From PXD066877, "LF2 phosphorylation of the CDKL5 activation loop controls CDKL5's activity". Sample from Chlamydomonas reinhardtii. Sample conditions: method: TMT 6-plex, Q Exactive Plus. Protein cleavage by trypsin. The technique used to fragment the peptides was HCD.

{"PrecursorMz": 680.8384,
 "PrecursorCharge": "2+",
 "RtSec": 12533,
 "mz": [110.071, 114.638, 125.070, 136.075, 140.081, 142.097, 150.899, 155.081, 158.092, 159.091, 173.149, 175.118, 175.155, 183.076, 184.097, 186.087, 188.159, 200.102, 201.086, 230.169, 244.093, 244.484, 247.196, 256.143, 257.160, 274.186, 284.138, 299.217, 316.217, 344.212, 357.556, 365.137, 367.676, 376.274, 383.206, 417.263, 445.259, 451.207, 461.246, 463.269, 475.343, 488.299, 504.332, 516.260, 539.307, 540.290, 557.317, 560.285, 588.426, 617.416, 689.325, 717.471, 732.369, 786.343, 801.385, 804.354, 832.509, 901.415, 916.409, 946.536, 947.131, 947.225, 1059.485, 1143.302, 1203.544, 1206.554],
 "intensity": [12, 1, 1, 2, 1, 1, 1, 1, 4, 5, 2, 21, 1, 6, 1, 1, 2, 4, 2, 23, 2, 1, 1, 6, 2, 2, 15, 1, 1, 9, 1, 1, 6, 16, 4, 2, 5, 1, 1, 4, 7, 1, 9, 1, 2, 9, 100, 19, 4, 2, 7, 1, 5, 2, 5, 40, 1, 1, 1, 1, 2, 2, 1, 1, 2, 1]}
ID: [TMT6plex]-NTDEDPWVR
Confidence in the match: 99%
Modifications: a TMT 6/10/11-plex tag on the N-terminus; Calculated mass: 1359.6622 Da; Error: +0.0 ppm; Explained intensity: 70%; Bonds covered: 7 of 8; Source protein: Calcium-transporting ATPase (CHLRE_12g505350v5, A0A2K3D2Z5); Species: Chlamydomonas reinhardtii; Observed mass: 1359.662 Da; Residues whose order the peaks leave open: P6-W7
Interpreted peaks:
- y1-NH3, 158.092
- Imm-W, 159.091
- y1, 175.118
- tag ion, 230.169
- internal-PW-CO, 256.143
- y2-NH3, 257.160
- y2, 274.186
- internal-PW, 284.138
- a1, 316.217
- b1, 344.212
- internal-PWV, 383.206
- a2, 417.263
- b2, 445.259
- y4-H2O, 539.307
- y4-NH3, 540.290
- y4, 557.317
- b3, 560.285
- b4, 689.325
- b5-H2O, 786.343
- y6, 801.385
- b5, 804.354
- y7, 916.409